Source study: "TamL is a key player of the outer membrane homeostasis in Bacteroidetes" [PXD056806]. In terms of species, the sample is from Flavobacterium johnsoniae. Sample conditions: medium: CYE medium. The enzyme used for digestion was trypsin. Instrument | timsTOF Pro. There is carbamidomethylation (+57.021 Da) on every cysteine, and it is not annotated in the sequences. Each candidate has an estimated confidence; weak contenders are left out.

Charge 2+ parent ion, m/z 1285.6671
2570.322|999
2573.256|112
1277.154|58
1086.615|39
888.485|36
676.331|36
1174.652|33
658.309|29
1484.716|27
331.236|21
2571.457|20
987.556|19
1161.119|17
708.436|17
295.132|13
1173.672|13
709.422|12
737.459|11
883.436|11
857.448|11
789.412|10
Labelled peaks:
2570.32  parent
1277.15  parent-NH3++
1086.62  b10
888.49  b8
676.33  b6
658.31  b6-H2O
1484.72  y13
331.24  y3
987.56  b9
708.44  y6
1173.67  b11
789.41  b7
Leading candidate: YSPNTIIVVVSNPMDTMTYLALK [probable, 90%]
PTMs: none
Calculated mass: 2569.3172 Da
Matched intensity: 84%
Bond coverage: 8 of 22
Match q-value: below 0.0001
Protein: Malate dehydrogenase (mdh, A5FHP3)
Organism: Flavobacterium johnsoniae
Residues whose order the peaks leave open: Y1-I6, N12-M17, T18-L20, A21-K23